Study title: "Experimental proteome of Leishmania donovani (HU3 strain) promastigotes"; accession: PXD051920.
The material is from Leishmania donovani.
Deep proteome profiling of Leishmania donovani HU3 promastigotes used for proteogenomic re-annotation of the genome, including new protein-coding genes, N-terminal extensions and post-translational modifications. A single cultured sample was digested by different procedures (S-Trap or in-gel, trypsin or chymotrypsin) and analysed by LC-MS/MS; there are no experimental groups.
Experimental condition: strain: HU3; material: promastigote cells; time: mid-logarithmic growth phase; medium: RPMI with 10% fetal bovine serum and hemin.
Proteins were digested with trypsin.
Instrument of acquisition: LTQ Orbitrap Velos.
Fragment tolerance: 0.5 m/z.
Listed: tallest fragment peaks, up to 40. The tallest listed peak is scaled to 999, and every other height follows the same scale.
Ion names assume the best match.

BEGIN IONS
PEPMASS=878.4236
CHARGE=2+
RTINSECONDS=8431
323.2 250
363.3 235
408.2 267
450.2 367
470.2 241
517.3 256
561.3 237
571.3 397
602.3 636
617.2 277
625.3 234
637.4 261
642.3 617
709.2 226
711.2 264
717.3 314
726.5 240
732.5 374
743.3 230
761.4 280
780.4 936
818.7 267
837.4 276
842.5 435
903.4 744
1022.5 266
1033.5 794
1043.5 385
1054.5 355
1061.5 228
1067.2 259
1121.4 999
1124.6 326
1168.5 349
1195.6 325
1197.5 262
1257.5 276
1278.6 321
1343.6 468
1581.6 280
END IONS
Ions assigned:
571.3	y5
642.3	y6
408.2	y8++
1121.4	y11
561.3	y11++
1043.5	b9
1581.6	b15
625.3	y6-NH3
323.2	b3-H2O
470.2	b4-H2O
617.2	b5-H2O
780.4	b6-H2O
Possible peptides:
1. ENPFFYSGTAAAEVPR (confidence 90%)
Formula: C80H114N20O25; Precursor mass error: +3.6 ppm; Matched intensity: 35%; Backbone bonds with an ion: 6 of 15; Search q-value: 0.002